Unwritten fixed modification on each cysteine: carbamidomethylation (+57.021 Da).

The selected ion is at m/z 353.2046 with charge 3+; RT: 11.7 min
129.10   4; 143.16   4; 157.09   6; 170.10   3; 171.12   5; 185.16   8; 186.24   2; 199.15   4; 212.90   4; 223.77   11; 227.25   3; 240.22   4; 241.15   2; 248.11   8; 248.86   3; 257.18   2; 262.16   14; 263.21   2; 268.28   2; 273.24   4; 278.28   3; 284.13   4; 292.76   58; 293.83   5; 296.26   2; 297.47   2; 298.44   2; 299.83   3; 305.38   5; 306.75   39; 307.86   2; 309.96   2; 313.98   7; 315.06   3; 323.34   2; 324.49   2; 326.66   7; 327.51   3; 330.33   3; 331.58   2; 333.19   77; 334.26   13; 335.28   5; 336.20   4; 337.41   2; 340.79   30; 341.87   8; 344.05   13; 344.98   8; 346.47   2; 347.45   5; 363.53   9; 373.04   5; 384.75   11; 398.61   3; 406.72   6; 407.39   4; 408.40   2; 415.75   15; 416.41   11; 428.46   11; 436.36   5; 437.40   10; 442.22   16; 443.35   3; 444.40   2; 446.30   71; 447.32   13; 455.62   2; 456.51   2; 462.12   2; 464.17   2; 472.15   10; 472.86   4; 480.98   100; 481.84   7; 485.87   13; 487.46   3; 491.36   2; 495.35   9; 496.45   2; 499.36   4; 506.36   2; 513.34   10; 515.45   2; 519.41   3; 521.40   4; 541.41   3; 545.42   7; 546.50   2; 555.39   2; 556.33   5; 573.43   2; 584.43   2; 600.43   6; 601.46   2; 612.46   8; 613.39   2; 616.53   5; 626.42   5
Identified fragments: b2 = 185.16; y4(2+) = 223.77; b5-H2O(2+) = 248.11; y2 = 262.16; b6(2+) = 306.75; y3 = 333.19; b7(2+) = 363.53; y8(2+) = 437.40; b4 = 442.22; b4 M+1 = 443.35; y4 = 446.30; y4 M+1 = 447.32; y9(2+) = 480.98; b5 = 513.34; y5 = 545.42; y5 M+1 = 546.50; b6 = 612.46; b6 M+1 = 613.39
Interpretation: PSEKAVLASR
Estimated confidence: firm, 99%
Calculated mass: 1056.5928 Da | Error: -0.7 ppm | Bond coverage: 7 of 9 | From protein: Polyribonucleotide nucleotidyltransferase (pnp, P50849) | Location: 84-93 | Organism: Bacillus subtilis | Observed mass: 1056.592 Da

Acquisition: Organism(s): Bacillus subtilis subsp. subtilis str. 168. Conditions of this sample: strain: 168 trp+; material: cells (intracellular proteins); extract: Arg-C digest; method: LTQ Orbitrap Elite, CID. Peptides were fragmented with CID. The fragment scans are low resolution (about ±0.5 m/z).